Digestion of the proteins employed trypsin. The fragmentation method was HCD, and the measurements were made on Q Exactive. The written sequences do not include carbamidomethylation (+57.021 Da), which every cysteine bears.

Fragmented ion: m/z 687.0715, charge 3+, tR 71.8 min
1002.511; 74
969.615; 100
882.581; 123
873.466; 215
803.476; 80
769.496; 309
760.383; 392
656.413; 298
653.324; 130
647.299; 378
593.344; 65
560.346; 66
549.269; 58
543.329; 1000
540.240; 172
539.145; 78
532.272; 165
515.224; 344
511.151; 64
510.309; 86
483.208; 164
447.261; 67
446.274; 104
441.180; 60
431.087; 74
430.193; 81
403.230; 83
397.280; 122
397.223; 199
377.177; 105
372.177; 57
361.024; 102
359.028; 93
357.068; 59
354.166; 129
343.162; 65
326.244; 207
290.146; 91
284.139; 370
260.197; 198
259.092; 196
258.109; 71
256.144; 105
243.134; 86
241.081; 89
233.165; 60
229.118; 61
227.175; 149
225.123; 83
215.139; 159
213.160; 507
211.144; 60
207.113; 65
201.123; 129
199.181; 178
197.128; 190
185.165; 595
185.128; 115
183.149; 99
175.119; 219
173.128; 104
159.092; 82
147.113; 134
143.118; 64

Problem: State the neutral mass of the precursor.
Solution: (m/z − 1.00728) × 3 = 2058.193 Da.

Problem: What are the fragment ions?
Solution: 147.113 (y(1)), 260.197 (y(2)), 446.274 (y(3)), 543.329 (y(4)), 656.413 (y(5)), 769.496 (y(6)), 882.581 (y(7)), 969.615 (y(8)), 593.344 (y(10)(2+)), 213.160 (b(2)), 326.244 (b(3)), 397.280 (b(4)), 560.346 (b(5)), 185.165 (a(2)), 343.162 (internal GGLD), 397.223 (internal IPW), 510.309 (internal IIPW), 159.092 (immonium W)

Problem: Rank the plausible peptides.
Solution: VILAYSGGLDTSIIIPWLK (prob. 0.99)

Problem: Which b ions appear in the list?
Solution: b2, b3, b4 and b5.

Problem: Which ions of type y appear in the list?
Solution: y1, y2, y3, y4, y5, y6, y7, y8 and y10.